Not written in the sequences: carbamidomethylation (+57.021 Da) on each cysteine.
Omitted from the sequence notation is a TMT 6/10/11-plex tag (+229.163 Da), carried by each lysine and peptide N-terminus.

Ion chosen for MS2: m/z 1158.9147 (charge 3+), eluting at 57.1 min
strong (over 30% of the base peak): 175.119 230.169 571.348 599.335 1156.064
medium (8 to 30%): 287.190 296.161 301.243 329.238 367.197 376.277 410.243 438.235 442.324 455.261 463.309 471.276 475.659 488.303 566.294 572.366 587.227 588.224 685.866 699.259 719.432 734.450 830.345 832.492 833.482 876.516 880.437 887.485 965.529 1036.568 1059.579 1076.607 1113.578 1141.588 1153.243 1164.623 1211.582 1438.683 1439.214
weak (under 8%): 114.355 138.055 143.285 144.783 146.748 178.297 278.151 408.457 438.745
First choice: GPSQPPTAAQPSGPVNMEETRPEGGYFSK
Posterior probability: 90%
Formula: C146[13C]8H238N38[15N]2O49S
Theoretical neutral mass: 3473.7291 Da
Precursor mass error: -2.0 ppm
Explained intensity: 50%
From protein: PALM2-AKAP2 fusion protein (Pakap, O54931)
Species: Mus musculus
Order not fixed by the main ion series: P2-S3, P5-A8, P11-N16, M17-E19, T20-R21, P22-E23, G24-F27
Labelled peaks: 599.335 = b4, 230.169 = tag ion, 1156.064 = y19 2+, 1164.623 = b10, 471.276 = b3, 1113.578 = y8, 438.235 = internal-PPTAA, 287.190 = b1, 566.294 = internal-PPTAAQ, 376.277 = y1, 887.485 = y6, 367.197 = internal-PPTA, 1036.568 = b9, 880.437 = y13 2+, 1153.243 = p-NH3 3+, 685.866 = y10 2+, 965.529 = b8, 1211.582 = y20-NH3 2+, 296.161 = internal-PPT, 463.309 = y2, 278.151 = internal-PPT-H2O

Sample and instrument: Species listed for the study: Homo sapiens and Mus musculus. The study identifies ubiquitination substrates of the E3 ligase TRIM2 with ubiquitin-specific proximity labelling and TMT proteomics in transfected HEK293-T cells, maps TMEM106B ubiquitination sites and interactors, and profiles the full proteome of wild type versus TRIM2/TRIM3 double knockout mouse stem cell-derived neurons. Sample details: method: TMT isobaric labelling, high pH reversed-phase fractionation, nanoLC-MS/MS DDA; fraction: fraction 10. Protease for the digest: trypsin. The technique used to fragment the peptides was HCD.